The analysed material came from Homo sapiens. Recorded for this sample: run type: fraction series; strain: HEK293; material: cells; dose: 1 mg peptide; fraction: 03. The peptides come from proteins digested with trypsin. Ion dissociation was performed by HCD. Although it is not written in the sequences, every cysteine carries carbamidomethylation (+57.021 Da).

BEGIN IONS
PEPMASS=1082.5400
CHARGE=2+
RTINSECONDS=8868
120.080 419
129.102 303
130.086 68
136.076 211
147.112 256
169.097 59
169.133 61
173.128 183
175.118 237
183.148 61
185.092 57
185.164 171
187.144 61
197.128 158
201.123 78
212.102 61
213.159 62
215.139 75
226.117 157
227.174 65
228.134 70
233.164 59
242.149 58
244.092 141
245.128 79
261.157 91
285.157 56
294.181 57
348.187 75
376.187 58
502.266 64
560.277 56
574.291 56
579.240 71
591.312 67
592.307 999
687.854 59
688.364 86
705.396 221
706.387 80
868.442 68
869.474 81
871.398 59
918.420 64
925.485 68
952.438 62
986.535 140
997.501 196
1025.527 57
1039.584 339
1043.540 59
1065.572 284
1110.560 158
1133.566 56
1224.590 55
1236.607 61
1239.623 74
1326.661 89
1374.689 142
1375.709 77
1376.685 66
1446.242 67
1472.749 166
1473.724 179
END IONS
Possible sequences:
#1 TSQDFLFSQLQ(+0.98)YLPFSNK [60%]
#2 TSQDFLFSQLQYLPFSNK at M+1 [25%]
A deamidated peptide is hard to tell from a heavier isotope of the unmodified one.
Protein match: Nuclear pore complex protein Nup205 (NUP205, Q92621); Location: 1086-1103; Species: Homo sapiens; Neutral mass: 2163.065 Da
Peak labels (best match): 147.11: y1, 261.16: y2, 348.19: y3, 592.31: y5, 705.40: y6, 868.44: y7, 997.50: y8, 1472.75: y12, 579.24: b5, 129.10: y1-H2O, 130.09: y1-NH3, 574.29: y5-H2O, 688.36: y6-NH3, 376.19: int DFL, 120.08: Imm-F, 136.08: Imm-Y